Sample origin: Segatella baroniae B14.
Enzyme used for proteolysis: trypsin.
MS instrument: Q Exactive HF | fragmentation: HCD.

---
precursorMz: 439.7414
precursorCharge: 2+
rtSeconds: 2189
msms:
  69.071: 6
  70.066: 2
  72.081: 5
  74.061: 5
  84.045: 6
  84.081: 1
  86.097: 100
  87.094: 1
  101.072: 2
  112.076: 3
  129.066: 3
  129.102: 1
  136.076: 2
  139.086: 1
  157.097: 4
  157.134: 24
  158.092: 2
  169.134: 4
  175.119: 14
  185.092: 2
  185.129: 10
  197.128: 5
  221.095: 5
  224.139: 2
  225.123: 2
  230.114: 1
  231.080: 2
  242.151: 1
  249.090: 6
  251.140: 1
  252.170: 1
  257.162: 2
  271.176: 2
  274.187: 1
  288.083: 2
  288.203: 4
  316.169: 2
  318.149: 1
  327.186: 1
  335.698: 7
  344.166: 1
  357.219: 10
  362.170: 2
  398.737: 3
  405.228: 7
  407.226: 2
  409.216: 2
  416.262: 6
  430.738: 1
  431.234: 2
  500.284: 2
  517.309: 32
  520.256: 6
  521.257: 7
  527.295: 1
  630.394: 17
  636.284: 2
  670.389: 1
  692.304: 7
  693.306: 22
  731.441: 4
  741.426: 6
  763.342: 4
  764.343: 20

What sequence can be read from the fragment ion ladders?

The neutral mass is 877.468 Da for the 2+ precursor at m/z 439.7414.

y ladder from the C-terminus, baseline water + proton = 19.018:
y1 175.119: +156.101 = R
y2 288.203: +113.084 = L/I
y3 416.262: +128.059 = Q
y4 517.309: +101.047 = T
y5 630.394: +113.085 = L/I
y6 731.441: +101.047 = T
From the end of the y ladder to the whole peptide (MH+): 147.03 = M(+15.99)

b series, N-terminal residue first, counted from a proton (1.007):
b2 249.090: +248.083 = a gap that fits M(+15.99) + T (order open)
b3 362.170: +113.080 = L/I

Peptide matched to the spectrum: M(+15.99)TITQIR, computed mass 877.469 Da. The ladders do not distinguish L from I.

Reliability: 99%
Peaks accounted for: 74.06 = imm T, 84.05 = imm Q-NH3, 86.10 = imm L/I, 101.07 = imm Q, 158.09 = y1-NH3+, 175.12 = y1+, 185.09 = b2-CH4SO+, 221.10 = a2+, 230.11 = int. TQ, 231.08 = b2-H2O+, 249.09 = b2+, 271.18 = y2-NH3+, 288.20 = y2+, 344.17 = b3-H2O+, 357.22 = y6-H2O++, 362.17 = b3+, 416.26 = y3+, 430.74 = p-H2O++, 500.28 = y4-NH3+, 517.31 = y4+, 630.39 = y5+, 731.44 = y6+
Further peaks fit a co-eluting peptide: IAGDDMVR, 2+, precursor 438.72. Ions: 185.13 = b2+, 242.15 = b3+, 274.19 = y2+, 405.23 = y3+, 520.26 = y4+, 692.30 = y6+, 763.34 = y7+